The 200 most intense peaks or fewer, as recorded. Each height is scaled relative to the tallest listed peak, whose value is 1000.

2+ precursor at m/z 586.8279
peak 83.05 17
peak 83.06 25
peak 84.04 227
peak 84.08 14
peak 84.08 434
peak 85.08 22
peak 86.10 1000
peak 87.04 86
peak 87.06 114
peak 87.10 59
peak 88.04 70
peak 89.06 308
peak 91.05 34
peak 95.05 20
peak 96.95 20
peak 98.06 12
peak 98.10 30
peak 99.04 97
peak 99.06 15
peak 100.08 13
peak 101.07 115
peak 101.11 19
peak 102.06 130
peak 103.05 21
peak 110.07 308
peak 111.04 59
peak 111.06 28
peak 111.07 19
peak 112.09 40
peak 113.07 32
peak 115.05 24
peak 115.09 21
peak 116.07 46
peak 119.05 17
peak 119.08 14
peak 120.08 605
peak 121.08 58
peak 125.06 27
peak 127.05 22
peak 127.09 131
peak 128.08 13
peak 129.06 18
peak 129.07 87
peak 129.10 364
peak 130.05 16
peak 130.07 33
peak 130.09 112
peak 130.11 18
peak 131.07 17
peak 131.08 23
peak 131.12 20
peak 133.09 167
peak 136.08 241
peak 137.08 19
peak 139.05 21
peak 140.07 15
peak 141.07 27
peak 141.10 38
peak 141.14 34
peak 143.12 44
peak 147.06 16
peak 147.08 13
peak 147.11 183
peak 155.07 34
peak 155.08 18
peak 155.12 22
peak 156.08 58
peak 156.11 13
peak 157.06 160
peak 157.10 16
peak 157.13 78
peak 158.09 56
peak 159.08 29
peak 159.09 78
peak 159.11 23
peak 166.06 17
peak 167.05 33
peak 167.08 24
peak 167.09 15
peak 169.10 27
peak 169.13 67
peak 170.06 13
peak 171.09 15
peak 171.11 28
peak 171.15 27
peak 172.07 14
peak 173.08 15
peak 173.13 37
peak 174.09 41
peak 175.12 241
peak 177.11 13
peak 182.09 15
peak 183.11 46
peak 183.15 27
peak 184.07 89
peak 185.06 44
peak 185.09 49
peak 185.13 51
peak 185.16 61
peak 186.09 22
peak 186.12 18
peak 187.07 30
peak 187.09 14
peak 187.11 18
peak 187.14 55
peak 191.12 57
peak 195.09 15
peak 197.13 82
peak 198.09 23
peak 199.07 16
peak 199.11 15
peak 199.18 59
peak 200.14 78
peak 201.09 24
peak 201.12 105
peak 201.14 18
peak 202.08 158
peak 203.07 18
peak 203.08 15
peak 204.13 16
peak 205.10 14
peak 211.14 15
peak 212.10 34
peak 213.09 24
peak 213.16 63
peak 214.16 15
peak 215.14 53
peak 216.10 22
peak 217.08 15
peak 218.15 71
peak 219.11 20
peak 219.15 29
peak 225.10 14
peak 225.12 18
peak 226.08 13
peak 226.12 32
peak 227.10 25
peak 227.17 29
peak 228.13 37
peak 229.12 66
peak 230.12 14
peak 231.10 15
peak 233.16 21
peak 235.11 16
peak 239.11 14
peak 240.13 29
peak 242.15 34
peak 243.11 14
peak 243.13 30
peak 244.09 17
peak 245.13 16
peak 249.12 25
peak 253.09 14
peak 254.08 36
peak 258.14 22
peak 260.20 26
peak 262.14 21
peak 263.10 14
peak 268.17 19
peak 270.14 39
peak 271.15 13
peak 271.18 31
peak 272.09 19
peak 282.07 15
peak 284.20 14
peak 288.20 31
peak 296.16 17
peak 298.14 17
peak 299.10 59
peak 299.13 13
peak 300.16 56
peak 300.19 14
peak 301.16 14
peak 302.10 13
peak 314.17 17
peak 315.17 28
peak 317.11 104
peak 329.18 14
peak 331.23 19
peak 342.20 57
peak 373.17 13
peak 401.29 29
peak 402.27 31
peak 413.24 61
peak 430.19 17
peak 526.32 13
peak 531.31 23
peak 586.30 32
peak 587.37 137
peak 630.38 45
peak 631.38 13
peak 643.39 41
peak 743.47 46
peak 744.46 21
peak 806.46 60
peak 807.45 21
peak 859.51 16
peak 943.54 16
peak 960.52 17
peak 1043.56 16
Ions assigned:
y1	147.11
y2	218.15
y3	331.23
y4	402.27
y5	531.31
y6	630.38
y7	743.47
b1	115.05
b2	202.08
b3	317.11
b4	430.19
y1-H2O	129.10
y1-NH3	130.09
y2-H2O	200.14
y2-NH3	201.12
b2-H2O	184.07
b3-H2O	299.10
a1	87.06
a2	174.09
int. EAI-H2O	296.16
int. VEA	300.16
int. EAI	314.17
int. DIL	342.20
int. LVEA	413.24
immonium E-H2O	84.04
immonium K-NH3	84.08
immonium L/I	86.10
immonium D	88.04
immonium K	101.11
immonium E	102.06
immonium K-NH3 isotope	85.08
immonium L/I isotope	87.10
y2-H2O isotope	201.14
b2 isotope	203.08
y6 isotope	631.38
Match: [Carbamidomethyl]-GSDILVEAIAK
Assignment confidence: medium
Precursor neutral mass: 1171.641 Da

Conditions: Enzymatic digestion was performed using trypsin. Fragmented by HCD.